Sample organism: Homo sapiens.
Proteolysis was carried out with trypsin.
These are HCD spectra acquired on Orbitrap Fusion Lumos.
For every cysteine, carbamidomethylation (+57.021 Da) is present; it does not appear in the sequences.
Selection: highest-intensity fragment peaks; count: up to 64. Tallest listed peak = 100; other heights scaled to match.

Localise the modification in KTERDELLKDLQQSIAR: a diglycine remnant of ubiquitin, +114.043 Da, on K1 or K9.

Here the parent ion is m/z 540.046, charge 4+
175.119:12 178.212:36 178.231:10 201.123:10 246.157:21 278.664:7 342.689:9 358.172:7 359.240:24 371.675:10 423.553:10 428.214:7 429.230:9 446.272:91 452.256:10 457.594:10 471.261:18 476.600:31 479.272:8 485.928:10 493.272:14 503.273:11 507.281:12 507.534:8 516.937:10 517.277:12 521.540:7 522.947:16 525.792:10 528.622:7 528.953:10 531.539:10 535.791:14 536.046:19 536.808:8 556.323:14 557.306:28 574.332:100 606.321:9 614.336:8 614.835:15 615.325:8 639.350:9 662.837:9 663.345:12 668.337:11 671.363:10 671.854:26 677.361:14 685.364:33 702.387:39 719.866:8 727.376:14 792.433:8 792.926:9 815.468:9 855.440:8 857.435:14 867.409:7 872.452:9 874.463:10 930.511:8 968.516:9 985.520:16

The modified residue is K9: KTERDELLK[+114.0429]DLQQSIAR. On the basis of b8^2+ at 493.272, b7 at 872.452 and b8 at 985.520, the site that fits is K9, not K1.

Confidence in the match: 0.99
Fragment ions: y1 175.12, y2 246.16, y3 359.24, y4 446.27, y5 574.33, y6 702.39, y7 815.47, y8 930.51, b7 872.45, b8 985.52, b8^2+ 493.27, b9^2+ 614.34, b10^2+ 671.85, b11^3+ 485.93, b12^2+ 792.43, b12^3+ 528.62, y5-H2O 556.32, y5-NH3 557.31, y5-H2O^2+ 278.66, y6-NH3 685.36, y6-H2O^2+ 342.69, b6-NH3^2+ 371.68, b7-NH3^2+ 428.21, b8-NH3 968.52, b10-H2O^2+ 662.84, b10-NH3^2+ 663.35, b11-NH3^2+ 719.87, p-NH3^4+ 535.79, internal SI 201.12, internal K[+114.0429]D 358.17, b12^3+ iso1 528.95, p-NH3^4+ iso1 536.05